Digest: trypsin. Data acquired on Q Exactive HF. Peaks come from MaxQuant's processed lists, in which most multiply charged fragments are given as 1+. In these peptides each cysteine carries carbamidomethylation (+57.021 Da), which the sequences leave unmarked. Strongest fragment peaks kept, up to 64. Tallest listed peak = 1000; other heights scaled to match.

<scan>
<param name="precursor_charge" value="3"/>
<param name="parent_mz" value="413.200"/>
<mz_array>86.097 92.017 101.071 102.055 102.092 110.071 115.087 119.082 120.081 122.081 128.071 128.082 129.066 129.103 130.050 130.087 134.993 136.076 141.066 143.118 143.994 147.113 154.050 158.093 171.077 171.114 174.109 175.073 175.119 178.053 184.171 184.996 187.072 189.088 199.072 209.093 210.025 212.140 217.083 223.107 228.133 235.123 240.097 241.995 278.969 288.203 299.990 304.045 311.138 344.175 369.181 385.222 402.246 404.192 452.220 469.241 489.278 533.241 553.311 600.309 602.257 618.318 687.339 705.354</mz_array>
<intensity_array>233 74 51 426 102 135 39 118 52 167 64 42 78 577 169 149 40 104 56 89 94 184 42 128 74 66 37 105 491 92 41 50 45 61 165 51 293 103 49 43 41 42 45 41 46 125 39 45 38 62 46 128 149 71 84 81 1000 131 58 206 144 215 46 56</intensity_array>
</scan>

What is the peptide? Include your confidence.
KM[Oxidation]AGESESNLR (99%)

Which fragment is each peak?
immonium L/I 86.10, internal AG-CO 101.07, immonium E 102.06, internal AG 129.07, y1-NH3 158.09, y1 175.12, internal GE 187.07, internal ES-CO 189.09, internal ES-H2O 199.07, b2-CH4SO 212.14, internal ES 217.08, internal NL 228.13, y2 288.20, y6-H2O²⁺ 344.18, y3-NH3 385.22, y3 402.25, b4 404.19, b5-CH4SO 469.24, y4 489.28, b5 533.24, y5-H2O 600.31, b6-H2O 602.26, y5 618.32, y6-H2O 687.34, y6 705.35

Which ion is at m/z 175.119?
Identity of m/z 175.119: y1 - the last residue (R), charge 1+.